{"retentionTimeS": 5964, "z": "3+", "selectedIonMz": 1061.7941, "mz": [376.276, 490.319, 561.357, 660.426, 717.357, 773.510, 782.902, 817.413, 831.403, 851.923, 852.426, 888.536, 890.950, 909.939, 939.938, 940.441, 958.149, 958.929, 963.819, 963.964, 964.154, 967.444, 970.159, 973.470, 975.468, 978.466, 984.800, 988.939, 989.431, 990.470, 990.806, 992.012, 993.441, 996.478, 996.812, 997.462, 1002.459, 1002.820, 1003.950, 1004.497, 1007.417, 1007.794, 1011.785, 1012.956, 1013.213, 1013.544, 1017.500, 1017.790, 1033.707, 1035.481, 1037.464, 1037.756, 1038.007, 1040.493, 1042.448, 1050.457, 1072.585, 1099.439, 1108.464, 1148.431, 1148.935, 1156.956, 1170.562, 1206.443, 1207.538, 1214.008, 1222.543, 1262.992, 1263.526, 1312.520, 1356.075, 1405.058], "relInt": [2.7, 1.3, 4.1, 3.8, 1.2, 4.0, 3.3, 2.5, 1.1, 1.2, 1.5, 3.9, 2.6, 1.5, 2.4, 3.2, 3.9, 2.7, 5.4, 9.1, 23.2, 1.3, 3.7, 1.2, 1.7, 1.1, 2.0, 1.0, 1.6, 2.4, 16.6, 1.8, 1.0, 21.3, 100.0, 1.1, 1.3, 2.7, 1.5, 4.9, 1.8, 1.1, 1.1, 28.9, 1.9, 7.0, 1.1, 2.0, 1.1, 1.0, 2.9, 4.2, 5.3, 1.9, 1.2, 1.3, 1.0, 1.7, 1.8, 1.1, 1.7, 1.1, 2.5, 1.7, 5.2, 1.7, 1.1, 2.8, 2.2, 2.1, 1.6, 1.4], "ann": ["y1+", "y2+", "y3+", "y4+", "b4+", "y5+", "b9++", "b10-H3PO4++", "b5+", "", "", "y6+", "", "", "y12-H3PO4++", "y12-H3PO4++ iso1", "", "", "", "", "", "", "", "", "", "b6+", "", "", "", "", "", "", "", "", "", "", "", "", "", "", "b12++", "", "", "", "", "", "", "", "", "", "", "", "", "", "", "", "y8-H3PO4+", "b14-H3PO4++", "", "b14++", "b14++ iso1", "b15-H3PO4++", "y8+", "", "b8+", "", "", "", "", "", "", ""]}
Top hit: [+229.1629]-NMQNNFNDK[+229.1629]S[+79.9663]S[+79.9663]DS[+79.9663]DDIVANK[+229.1629]
Probability: 0.90
Other contenders: n/a
Chemical formula: C114[13C]12H205N31[15N]3O53P3S
Calculated mass: 3182.3638 Da
Bond coverage: 12 of 19
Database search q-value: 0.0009
Protein: Phosphoinositide-binding protein, putative (PF3D7_0720700, Q8IBP4)
Protein positions: 1736-1755
Residues the ladder does not order: N1-N4, N7-D8, S10-D12, S13-D14

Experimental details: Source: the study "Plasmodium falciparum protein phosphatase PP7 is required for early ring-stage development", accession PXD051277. The sample analysed here came from Plasmodium falciparum 3D7. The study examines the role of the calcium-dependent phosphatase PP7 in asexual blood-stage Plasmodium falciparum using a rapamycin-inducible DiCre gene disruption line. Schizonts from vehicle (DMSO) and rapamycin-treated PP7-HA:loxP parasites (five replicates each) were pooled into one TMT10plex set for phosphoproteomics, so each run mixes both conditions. Conditions of this sample: strain: 3D7 DiCre PP7-HA:loxP; material: schizonts (saponin-lysed parasite pellet); medium: RPMI 1640 with Albumax II in human erythrocytes; extract: SMOAC phosphopeptide enrichment, basic reversed-phase fractionation; tmt channels: vehicle (DMSO) vs rapamycin-induced PP7 disruption, 5 each; fraction: fraction 4. Protease used: trypsin. The mass spectrometer used was Orbitrap Eclipse, with CID as the fragmentation method.